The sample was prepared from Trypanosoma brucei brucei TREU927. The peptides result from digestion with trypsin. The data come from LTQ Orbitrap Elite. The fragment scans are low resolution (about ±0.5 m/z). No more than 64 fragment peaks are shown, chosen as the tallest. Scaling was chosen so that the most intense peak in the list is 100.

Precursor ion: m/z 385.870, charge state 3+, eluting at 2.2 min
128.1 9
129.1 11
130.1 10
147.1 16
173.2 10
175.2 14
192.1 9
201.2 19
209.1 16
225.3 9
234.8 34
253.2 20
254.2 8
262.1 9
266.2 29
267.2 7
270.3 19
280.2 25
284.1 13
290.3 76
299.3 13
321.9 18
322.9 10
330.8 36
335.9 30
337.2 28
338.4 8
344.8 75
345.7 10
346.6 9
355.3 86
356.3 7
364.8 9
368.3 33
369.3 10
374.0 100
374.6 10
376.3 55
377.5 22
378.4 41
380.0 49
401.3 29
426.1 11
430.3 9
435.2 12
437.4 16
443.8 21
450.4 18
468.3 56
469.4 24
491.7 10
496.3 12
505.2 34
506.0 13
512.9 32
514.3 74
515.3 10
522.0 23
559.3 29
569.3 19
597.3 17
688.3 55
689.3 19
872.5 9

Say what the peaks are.
y1 147.1
y2 284.1
y3 355.3
y4 468.3
y4++ 234.8
y5 597.3
y5++ 299.3
y7++ 443.8
y8++ 522.0
b2 270.3
b3 430.3
b4 559.3
b4++ 280.2
b5 688.3
b5++ 344.8
b6++ 401.3
b7 872.5
b8++ 505.2
y1-H2O 129.1
y2-H2O 266.2
b2-NH3 253.2
y3-H2O or b8+++ 337.2
prec-H2O+++ 380.0
y3 M+1 356.3
b5 M+1 689.3

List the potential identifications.
LRC(cam)EELAHK, secure

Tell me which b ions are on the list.
b2, b3, b4, b5, b6, b7 and b8.

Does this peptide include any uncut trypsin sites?
missed=1; after R2.

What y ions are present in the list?
y1, y2, y3, y4, y5, y7 and y8.

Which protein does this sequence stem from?
PROP1-like PPR domain-containing protein (TB927.1.2990, Q4GYS4), residues 372 to 380.